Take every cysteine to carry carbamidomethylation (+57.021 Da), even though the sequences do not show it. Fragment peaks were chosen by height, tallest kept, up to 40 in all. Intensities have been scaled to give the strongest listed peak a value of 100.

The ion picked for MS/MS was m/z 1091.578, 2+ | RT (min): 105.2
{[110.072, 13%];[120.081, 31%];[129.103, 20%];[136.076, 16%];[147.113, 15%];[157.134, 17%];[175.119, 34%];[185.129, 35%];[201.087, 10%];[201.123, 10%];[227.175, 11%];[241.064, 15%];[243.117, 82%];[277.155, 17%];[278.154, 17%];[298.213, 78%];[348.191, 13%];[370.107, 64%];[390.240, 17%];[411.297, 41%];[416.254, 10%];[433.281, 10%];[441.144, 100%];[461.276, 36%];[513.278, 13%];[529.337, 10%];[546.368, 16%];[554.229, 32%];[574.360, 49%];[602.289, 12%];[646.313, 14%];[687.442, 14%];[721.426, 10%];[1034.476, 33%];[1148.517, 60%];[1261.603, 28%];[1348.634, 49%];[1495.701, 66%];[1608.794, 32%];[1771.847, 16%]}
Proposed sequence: AILLYIFSINGTTEENLDR
Confidence: 99%
Formula: C98H156N24O32; Calculated mass: 2181.1317 Da; Cleavages seen: 11 of 18; From protein: Syntaxin-binding protein 3 (STXBP3, O00186); Species: Homo sapiens; Residues whose order the peaks leave open: A1-I2, G11-E14, E15-D18
Ions assigned: y1 at 175.119, y5 at 646.313, y9 at 1034.476, y10 at 1148.517, y11 at 1261.603, y12 at 1348.634, y13 at 1495.701, y14 at 1608.794, y15 at 1771.847, b2 at 185.129, b3 at 298.213, b4 at 411.297, b5 at 574.360, b6 at 687.442, a2 at 157.134, a5 at 546.368, internal-SI at 201.123, internal-IL at 227.175, internal-LY at 277.155, internal-IFS at 348.191, internal-LLY at 390.240, internal-IFSI at 461.276, immonium F at 120.081, immonium Y at 136.076

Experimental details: Sample origin: Homo sapiens. Recorded for this sample: material: bladder tissue; method: LC-MS/MS, Q Exactive HF. Protein cleavage by trypsin. Note that fragmentation was by HCD.